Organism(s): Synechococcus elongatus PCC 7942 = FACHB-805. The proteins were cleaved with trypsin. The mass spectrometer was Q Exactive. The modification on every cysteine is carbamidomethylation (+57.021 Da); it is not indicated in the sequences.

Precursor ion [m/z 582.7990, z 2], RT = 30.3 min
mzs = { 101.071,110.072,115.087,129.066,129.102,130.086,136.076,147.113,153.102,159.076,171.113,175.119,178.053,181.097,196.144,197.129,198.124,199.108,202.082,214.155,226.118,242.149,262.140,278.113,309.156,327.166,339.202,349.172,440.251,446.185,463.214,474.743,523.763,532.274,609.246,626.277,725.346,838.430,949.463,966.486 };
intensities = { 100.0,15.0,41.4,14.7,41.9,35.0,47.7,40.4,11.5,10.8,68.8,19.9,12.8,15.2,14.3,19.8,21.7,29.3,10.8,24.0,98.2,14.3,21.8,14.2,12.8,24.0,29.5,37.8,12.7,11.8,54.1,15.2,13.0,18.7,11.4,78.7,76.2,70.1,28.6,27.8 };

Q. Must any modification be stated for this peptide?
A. No modifications to list.

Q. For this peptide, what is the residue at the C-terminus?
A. K, that is, lysine.

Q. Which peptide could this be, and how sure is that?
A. TPQIVYNSDK
Estimated confidence: almost certain
Close rivals: none found

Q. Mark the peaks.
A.
| m/z | ion |
|---|---|
| 101.071 | Imm-Q |
| 129.102 | y1-H2O |
| 130.086 | y1-NH3 |
| 136.076 | Imm-Y |
| 147.113 | y1 |
| 171.113 | a2 |
| 181.097 | b2-H2O |
| 198.124 | int PQ-CO |
| 199.108 | b2 |
| 202.082 | int NS |
| 214.155 | int QI-CO |
| 226.118 | int PQ |
| 242.149 | int QI |
| 262.140 | y2 |
| 278.113 | int YN |
| 309.156 | b3-H2O |
| 327.166 | b3 |
| 339.202 | int PQI |
| 349.172 | y3 |
| 440.251 | b4 |
| 446.185 | y4-NH3 |
| 463.214 | y4 |
| 474.743 | y8-H2O++ |
| 523.763 | y9-NH3++ |
| 532.274 | y9++ |
| 609.246 | y5-NH3 |
| 626.277 | y5 |
| 725.346 | y6 |
| 838.430 | y7 |
| 949.463 | y8-NH3 |
| 966.486 | y8 |

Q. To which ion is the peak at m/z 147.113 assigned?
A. m/z 147.113: y1, the last residue (K), charge 1+.

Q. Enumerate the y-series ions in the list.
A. y1, y2, y3, y4, y5, y6, y7, y8 and y9.

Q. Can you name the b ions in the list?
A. b2, b3 and b4.

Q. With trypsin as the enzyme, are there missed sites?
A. No, none.